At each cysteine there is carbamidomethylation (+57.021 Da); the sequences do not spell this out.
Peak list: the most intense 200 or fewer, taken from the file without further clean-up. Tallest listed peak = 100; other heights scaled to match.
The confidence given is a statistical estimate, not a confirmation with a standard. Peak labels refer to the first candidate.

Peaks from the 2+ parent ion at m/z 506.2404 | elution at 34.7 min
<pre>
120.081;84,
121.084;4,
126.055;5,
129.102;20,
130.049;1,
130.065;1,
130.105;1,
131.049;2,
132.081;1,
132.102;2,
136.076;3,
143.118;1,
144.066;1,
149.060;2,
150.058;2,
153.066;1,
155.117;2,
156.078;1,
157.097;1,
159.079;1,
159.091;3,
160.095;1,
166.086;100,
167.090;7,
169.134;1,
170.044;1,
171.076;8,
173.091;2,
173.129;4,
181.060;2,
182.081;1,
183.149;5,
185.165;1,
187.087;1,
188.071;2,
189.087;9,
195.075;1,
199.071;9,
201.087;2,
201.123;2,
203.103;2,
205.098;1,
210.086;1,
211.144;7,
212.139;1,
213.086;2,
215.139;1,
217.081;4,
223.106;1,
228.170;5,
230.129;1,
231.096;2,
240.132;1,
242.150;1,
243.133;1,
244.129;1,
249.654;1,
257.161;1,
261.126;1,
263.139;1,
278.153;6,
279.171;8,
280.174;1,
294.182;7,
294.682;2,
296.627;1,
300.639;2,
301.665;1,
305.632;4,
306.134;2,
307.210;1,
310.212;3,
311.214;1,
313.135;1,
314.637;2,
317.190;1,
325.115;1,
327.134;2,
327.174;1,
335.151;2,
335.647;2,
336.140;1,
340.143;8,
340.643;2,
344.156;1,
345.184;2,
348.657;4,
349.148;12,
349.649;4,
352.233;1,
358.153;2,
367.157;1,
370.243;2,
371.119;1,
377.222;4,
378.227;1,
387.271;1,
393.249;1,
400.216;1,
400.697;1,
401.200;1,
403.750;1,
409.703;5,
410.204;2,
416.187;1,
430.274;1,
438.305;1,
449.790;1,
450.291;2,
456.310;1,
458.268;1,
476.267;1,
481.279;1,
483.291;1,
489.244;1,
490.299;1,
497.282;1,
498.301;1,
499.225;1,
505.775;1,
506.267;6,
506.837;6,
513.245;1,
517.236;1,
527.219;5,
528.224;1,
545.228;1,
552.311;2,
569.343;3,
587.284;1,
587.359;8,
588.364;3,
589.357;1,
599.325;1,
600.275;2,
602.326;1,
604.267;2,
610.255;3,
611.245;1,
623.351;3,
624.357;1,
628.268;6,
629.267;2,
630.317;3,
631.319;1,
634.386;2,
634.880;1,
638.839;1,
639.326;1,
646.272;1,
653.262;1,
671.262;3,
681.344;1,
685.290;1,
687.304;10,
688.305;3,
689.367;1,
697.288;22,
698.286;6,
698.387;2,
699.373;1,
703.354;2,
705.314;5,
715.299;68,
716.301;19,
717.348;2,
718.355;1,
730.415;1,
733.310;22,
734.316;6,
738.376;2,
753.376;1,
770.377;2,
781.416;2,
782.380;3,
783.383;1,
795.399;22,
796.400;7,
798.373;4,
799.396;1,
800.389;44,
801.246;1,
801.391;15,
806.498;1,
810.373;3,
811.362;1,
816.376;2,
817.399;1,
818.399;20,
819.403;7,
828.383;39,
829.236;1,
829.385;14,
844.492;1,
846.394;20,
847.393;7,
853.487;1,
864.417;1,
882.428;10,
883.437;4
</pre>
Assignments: 120.081 -> immonium F, 121.084 -> immonium F M+1, 166.086 -> y1, 167.090 -> y1 M+1, 173.129 -> internal-SI-CO, 189.087 -> a2, 199.071 -> b2-H2O, 201.123 -> internal-SI, 217.081 -> b2, 279.171 -> y2, 280.174 -> y2 M+1, 314.637 -> b6-H2O++, 358.153 -> b7-H2O++, 367.157 -> b7++, 371.119 -> b4-H2O, 416.187 -> internal-SGDR, 458.268 -> internal-RTSI, 517.236 -> a5, 527.219 -> b5-H2O, 528.224 -> b5-H2O M+1, 545.228 -> b5, 623.351 -> y5, 624.357 -> y5 M+1, 628.268 -> b6-H2O, 629.267 -> b6-H2O M+1, 646.272 -> b6, 705.314 -> a7, 715.299 -> b7-H2O, 716.301 -> b7-H2O M+1, 733.310 -> b7, 734.316 -> b7 M+1, 738.376 -> y6, 795.399 -> y7, 796.400 -> y7 M+1, 818.399 -> a8, 819.403 -> a8 M+1, 828.383 -> b8-H2O, 829.385 -> b8-H2O M+1, 846.394 -> b8, 847.393 -> b8 M+1, 864.417 -> y8-H2O, 882.428 -> y8, 883.437 -> y8 M+1
Leading candidate: ESGDRTSIF
Estimated confidence: 99%
Could also be: none in contention
Mods: none | Elemental formula: C42H66N12O17 | Precursor error: -0.6 ppm | Share of listed intensity explained: 57% | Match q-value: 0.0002 | Organism: Homo sapiens | Observed mass: 1010.466 Da | Order not fixed by the main ion series: none

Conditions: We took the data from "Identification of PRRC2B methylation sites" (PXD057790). The sample comes from Homo sapiens. Experimental condition: strain: HEK 293T; extract: chymotrypsin digest. Enzyme used for proteolysis: chymotrypsin. The instrument in this experiment was Q Exactive; ions were fragmented by HCD.